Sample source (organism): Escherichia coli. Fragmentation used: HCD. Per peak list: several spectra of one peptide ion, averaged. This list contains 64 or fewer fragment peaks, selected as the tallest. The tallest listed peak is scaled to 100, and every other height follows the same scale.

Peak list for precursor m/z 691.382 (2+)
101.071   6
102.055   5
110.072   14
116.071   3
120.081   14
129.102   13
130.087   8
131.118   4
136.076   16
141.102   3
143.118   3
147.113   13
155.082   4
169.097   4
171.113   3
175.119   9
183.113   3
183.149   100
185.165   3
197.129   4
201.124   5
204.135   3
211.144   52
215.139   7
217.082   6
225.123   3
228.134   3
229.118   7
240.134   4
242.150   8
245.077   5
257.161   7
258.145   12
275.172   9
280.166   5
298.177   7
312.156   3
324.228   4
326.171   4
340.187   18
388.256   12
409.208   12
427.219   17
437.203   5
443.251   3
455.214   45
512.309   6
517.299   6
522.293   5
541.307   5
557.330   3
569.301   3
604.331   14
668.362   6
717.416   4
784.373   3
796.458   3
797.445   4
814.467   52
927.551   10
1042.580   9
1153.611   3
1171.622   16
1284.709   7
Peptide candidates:
* PLEDLPLSELQK (almost certain, 99%)
Cleavages seen: 11 of 11; Protein: Argininosuccinate lyase (argH, P11447); Protein positions: 401-412; Protein's organism: Escherichia coli; Order not fixed by the main ion series: none
Peak identities:
147.113,y1+
275.172,y2+
388.256,y3+
517.299,y4+
604.331,y5+
717.416,y6+
814.467,y7+
927.551,y8+
1042.580,y9+
1171.622,y10+
1284.709,y11+
211.144,b2+
340.187,b3+
455.214,b4+
129.102,y1-H2O+
130.087,y1-NH3+
257.161,y2-H2O+
258.145,y2-NH3+
796.458,y7-H2O+
797.445,y7-NH3+
1153.611,y10-H2O+
437.203,b4-H2O+
183.149,a2+
427.219,a4+
183.113,int. LS-H2O
201.124,int. LS
217.082,int. SE
229.118,int. DL
242.150,int. LQ
245.077,int. ED
280.166,int. PLS-H2O
298.177,int. PLS
324.228,int. LPL
326.171,int. DLP
443.251,int. LSEL
668.362,int. PLSELQ
101.071,immonium Q
102.055,immonium E